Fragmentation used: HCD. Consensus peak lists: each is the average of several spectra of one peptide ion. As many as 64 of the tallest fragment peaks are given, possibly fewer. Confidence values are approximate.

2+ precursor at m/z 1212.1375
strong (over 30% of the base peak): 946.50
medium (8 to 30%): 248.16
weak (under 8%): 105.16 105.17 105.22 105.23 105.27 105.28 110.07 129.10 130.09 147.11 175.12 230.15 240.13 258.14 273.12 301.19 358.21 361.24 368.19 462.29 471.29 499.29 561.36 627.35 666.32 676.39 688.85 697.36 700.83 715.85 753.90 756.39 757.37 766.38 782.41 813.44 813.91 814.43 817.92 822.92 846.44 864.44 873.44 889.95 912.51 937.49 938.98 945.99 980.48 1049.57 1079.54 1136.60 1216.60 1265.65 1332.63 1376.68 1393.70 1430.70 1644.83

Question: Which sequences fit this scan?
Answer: EFVRISGAGIQESHVHDVTITK
Assignment confidence: 0.99
Also possible: n/a

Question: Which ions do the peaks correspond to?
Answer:
- 110.07: H immonium
- 129.10: y1-18
- 130.09: y1-17
- 147.11: y1
- 230.15: y2-18
- 240.13: internal-ISG-18
- 248.16: y2
- 258.14: internal-ISG
- 273.12: internal-SGAG
- 361.24: y3
- 462.29: y4
- 561.36: y5
- 676.39: y6
- 688.85: y12-17^2
- 697.36: y12^2
- 753.90: y13^2
- 756.39: b14^2
- 782.41: y14^2
- 813.44: y7
- 817.92: y15^2
- 846.44: y16^2
- 889.95: y17^2
- 912.51: y8
- 937.49: y18-18^2
- 946.50: y18^2
- 1049.57: y9
- 1079.54: b20-18^2
- 1136.60: y10
- 1265.65: y11
- 1376.68: y12-17
- 1393.70: y12

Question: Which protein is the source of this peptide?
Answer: Inosine-5'-monophosphate dehydrogenase (guaB, P0ADG7), residues 458 to 479.

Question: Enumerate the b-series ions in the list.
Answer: b14.